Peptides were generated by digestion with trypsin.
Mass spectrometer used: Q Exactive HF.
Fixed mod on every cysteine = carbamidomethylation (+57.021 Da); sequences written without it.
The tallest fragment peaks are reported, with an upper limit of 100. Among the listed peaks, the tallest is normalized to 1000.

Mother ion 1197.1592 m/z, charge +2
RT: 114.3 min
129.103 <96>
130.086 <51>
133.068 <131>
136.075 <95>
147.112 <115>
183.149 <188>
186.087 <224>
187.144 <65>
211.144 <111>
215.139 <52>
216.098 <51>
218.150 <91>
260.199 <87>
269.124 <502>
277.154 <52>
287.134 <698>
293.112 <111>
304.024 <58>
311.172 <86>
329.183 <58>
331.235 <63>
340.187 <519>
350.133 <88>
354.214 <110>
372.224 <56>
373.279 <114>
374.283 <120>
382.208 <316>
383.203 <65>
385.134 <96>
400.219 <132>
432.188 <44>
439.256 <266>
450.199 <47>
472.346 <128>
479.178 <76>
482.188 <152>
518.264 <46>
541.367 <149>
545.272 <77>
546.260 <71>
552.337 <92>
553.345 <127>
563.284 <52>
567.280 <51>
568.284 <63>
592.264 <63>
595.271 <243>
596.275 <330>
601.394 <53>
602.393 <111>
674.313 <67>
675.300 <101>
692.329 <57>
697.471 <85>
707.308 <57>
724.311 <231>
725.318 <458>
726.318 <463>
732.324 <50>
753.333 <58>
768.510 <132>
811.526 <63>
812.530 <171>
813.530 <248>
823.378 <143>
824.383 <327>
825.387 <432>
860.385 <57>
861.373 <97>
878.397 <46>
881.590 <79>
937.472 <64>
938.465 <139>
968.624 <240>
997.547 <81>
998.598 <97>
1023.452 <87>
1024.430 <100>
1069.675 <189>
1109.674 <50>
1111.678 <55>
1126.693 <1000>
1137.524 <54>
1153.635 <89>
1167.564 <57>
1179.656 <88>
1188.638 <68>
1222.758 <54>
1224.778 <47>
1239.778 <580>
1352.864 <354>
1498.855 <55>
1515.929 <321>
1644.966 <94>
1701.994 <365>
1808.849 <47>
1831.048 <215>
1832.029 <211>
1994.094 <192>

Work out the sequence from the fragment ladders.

A neutral mass of 2392.304 Da follows from the precursor at m/z 1197.1592 with charge 2+.

Series: y; read from: C-terminus; start: water plus a proton (19.018):
y1 147.112: +128.094 = K
y2 218.150: +71.038 = A
y3 331.235: +113.085 = L/I
y5 541.367: +210.132 = possibly L/I + P
y6 697.471: +156.104 = R
y7 768.510: +71.039 = A
y8 881.590: +113.080 = L/I
y9 968.624: +87.034 = S
y10 1069.675: +101.051 = T
y11 1126.693: +57.018 = G
y12 1239.778: +113.085 = L/I
y13 1352.864: +113.086 = L/I
y14 1515.929: +163.065 = Y
y15 1644.966: +129.037 = E
y16 1701.994: +57.028 = G
y17 1831.048: +129.054 = E
y18 1994.094: +163.046 = Y
Remaining mass between the last y ion and MH+: 399.22 = residues left unassigned

b series | from N-terminus | start H+ (1.007):
b2 186.087: +185.080 = possibly A + N, or G + Q
b3 287.134: +101.047 = T
b4 400.219: +113.085 = L/I
b5 563.284: +163.065 = Y
b6 692.329: +129.045 = E
b? 878.397: +186.068 = possibly W, or A + D, or E + G

Result: [gap 185.080]TLYEGEYLLGTSLAR[gap 210.132]LAK, incomplete where a mass is shown. Mass does not tell L from I, so L stands for either.

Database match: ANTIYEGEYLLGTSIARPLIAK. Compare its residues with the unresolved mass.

The gap of 185.080 is AN, calculated 185.080.
The gap of 210.132 is PL, calculated 210.137.
Whole peptide: calculated 2392.300 Da, measured 2392.304.

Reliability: 99%
Explained peaks: 129.103 -> y1-H2O | 130.086 -> y1-NH3 | 136.075 -> immonium Y | 147.112 -> y1 | 183.149 -> int PL-CO | 186.087 -> b2 | 187.144 -> int TI-CO | 211.144 -> int PL | 215.139 -> int TI | 216.098 -> int NT | 218.150 -> y2 | 269.124 -> b3-H2O | 277.154 -> int IY | 287.134 -> b3 | 293.112 -> int YE | 311.172 -> int NTI-H2O | 329.183 -> int NTI | 331.235 -> y3 | 350.133 -> int YEG | 372.224 -> a4 | 382.208 -> b4-H2O | 400.219 -> b4 | 479.178 -> int YEGE | 541.367 -> y5 | 545.272 -> b5-H2O | 546.260 -> b5-NH3 | 563.284 -> b5 | 674.313 -> b6-H2O | 675.300 -> b6-NH3 | 692.329 -> b6 | 697.471 -> y6 | 732.324 -> b7-NH3 | 768.510 -> y7 | 860.385 -> b8-H2O | 861.373 -> b8-NH3 | 878.397 -> b8 | 881.590 -> y8 | 968.624 -> y9 | 997.547 -> y18^2+ | 1023.452 -> b9-H2O | 1024.430 -> b9-NH3 | 1069.675 -> y10 | 1109.674 -> y11-NH3 | 1126.693 -> y11 | 1137.524 -> b10-NH3 | 1188.638 -> p-NH3^2+ | 1222.758 -> y12-NH3 | 1239.778 -> y12 | 1352.864 -> y13 | 1515.929 -> y14 | 1644.966 -> y15 | 1701.994 -> y16 | 1831.048 -> y17 | 1994.094 -> y18